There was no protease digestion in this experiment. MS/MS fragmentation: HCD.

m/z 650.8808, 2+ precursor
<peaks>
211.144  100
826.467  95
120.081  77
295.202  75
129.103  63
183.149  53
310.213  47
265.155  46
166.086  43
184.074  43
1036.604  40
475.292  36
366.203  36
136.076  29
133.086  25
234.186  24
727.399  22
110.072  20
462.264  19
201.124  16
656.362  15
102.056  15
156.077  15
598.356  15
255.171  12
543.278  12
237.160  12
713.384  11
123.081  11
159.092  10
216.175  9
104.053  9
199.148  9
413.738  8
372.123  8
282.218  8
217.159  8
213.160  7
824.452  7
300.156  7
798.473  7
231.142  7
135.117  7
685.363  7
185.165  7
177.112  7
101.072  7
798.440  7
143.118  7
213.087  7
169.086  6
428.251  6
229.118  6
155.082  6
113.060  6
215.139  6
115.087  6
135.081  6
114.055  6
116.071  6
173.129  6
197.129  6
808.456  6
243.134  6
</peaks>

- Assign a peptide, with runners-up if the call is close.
  #1 LDKADIAVPLVF (99%)

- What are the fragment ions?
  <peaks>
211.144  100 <?>
826.467  95 <b(8)>
120.081  77 <imm. F>
295.202  75 <?>
129.103  63 <?>
183.149  53 <?>
310.213  47 <int(VPL)>
265.155  46 <y(2)>
166.086  43 <y(1)>
184.074  43 <?>
1036.604  40 <b(10)>
475.292  36 <y(4)>
366.203  36 <?>
136.076  29 <?>
133.086  25 <?>
234.186  24 <?>
727.399  22 <b(7)>
110.072  20 <?>
462.264  19 <b(9) 2+>
201.124  16 <a(2)>
656.362  15 <b(6)>
102.056  15 <?>
156.077  15 <?>
598.356  15 <?>
255.171  12 <?>
543.278  12 <b(5)>
237.160  12 <?>
713.384  11 <?>
123.081  11 <?>
159.092  10 <?>
216.175  9 <?>
104.053  9 <?>
199.148  9 <?>
413.738  8 <b(8) 2+>
372.123  8 <?>
282.218  8 <?>
217.159  8 <?>
213.160  7 <?>
824.452  7 <?>
300.156  7 <int(ADI)>
798.473  7 <a(8)>
231.142  7 <?>
135.117  7 <?>
685.363  7 <?>
185.165  7 <?>
177.112  7 <?>
101.072  7 <?>
798.440  7 <?>
143.118  7 <?>
213.087  7 <?>
169.086  6 <?>
428.251  6 <b(4)>
229.118  6 <b(2)>
155.082  6 <?>
113.060  6 <?>
215.139  6 <?>
115.087  6 <?>
135.081  6 <?>
114.055  6 <?>
116.071  6 <?>
173.129  6 <?>
197.129  6 <?>
808.456  6 <b(8)-H2O>
243.134  6 <?>
</peaks>